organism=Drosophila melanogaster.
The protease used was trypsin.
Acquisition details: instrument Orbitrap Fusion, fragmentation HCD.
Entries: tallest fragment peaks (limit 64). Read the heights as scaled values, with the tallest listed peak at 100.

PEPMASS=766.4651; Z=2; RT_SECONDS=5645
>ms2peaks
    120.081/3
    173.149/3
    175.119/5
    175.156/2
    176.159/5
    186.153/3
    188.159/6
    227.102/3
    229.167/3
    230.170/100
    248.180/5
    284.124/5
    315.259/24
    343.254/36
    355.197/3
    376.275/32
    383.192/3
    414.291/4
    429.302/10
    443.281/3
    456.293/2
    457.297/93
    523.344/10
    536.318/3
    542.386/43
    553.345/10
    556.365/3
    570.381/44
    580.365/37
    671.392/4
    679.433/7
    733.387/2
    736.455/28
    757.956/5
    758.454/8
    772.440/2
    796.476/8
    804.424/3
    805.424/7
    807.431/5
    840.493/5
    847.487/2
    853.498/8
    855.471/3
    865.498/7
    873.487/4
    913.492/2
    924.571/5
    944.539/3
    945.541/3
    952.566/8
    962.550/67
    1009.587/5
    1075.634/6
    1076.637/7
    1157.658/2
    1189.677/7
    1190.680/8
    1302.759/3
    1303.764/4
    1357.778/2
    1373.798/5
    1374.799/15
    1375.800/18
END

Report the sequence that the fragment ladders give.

A neutral mass of 1530.916 Da follows from the precursor at m/z 766.4651 with charge 2+.

The y series goes from the C-terminus, and its starting value is water plus a proton (19.018):
y1 376.275: +357.257 = K(+229.16)
y2 523.344: +147.069 = F
y3 580.365: +57.021 = G
y4 679.433: +99.068 = V
y5 736.455: +57.022 = G
y6 865.498: +129.043 = E
y7 962.550: +97.052 = P
y8 1075.634: +113.084 = L/I
y9 1189.677: +114.043 = N
MH+ exceeds the last y ion by 342.25, corresponding to L/I with the terminal +229.16

With a proton (1.007) as the starting point, the b ladder from the N-terminus reads:
b1 343.254: +342.247 = L/I with the terminal +229.16
b2 457.297: +114.043 = N
b3 570.381: +113.084 = L/I
b5 796.476: +226.095 = a mass that would fit E + P
b6 853.498: +57.022 = G
b7 952.566: +99.068 = V
b8 1009.587: +57.021 = G
From the final b ion to the full peptide (MH+, water subtracted): 504.33 = a mass that would fit F + K(+229.16)

The matched sequence, [+229.1629]-LNLPEGVGFK[+229.1629], has a theoretical mass of 1530.918 Da. Caveat: nothing in these steps tells L from I.

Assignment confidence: 99%
Peak identities: {"imm. F": 120.081, "internal PE": 227.102, "whole tag": 230.170, "internal PEG": 284.124, "a1": 315.259, "b1": 343.254, "y1": 376.275, "internal PEGV": 383.192, "a2": 429.302, "b2": 457.297, "y2": 523.344, "a3": 542.386, "b3": 570.381, "y3": 580.365, "y4": 679.433, "y5": 736.455, "precursor-NH3++": 757.956, "precursor-NH3++ isotope": 758.454, "b5": 796.476, "y6-H2O": 847.487, "b6": 853.498, "y6": 865.498, "a7": 924.571, "y7-H2O": 944.539, "y7-H2O isotope": 945.541, "b7": 952.566, "y7": 962.550, "b8": 1009.587, "y8": 1075.634, "y8 isotope": 1076.637, "y9": 1189.677, "y9 isotope": 1190.680}